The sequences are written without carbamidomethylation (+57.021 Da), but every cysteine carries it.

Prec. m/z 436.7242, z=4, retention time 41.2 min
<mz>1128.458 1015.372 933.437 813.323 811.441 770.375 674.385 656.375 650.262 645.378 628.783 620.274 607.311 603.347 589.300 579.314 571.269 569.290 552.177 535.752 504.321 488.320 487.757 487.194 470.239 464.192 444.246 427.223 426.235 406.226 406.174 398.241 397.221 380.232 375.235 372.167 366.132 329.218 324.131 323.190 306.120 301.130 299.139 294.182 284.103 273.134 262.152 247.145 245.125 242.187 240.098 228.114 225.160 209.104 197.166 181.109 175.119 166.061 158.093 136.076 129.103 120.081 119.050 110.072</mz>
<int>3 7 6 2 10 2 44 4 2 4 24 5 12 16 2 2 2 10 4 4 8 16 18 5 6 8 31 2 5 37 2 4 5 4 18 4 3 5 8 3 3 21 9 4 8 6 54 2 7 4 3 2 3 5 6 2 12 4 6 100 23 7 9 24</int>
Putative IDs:
* KLSDYYYHADLLSR (99%)
Elemental formula: C80H118N20O24; Calculated mass: 1742.8628 Da; Mass error: +2.8 ppm; Intensity explained: 81%; Bonds covered: 12 of 13; Protein's organism: Homo sapiens; Neutral mass: 1742.868 Da; Order not fixed by the main ion series: K1-L2
Peak assignments: 110.072 imm(H) | 136.076 imm(Y) | 158.093 y1-17 | 175.119 y1 | 181.109 internal HA-28 | 209.104 internal HA | 225.160 b2-17 | 242.187 b2 | 245.125 y2-17 | 262.152 y2 | 273.134 internal YH-28 | 301.130 internal YH | 324.131 internal HAD | 329.218 b3 | 366.132 internal SDY | 372.167 internal YHA | 375.235 y3 | 397.221 y7-18^2 | 406.226 y7^2 | 426.235 b4-18 | 427.223 b4-17 | 444.246 b4 | 464.192 internal YYH | 487.194 internal YHAD | 487.757 y8^2 | 488.320 y4 | 535.752 b8^2 | 569.290 y9^2 | 571.269 b9^2 | 579.314 a5 | 589.300 b5-18 | 603.347 y5 | 607.311 b5 | 620.274 b10-17^2 | 628.783 b10^2 | 656.375 y6-18 | 674.385 y6 | 770.375 b6 | 811.441 y7 | 933.437 b7

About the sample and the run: Taxonomy: Homo sapiens. Fragmentation | HCD.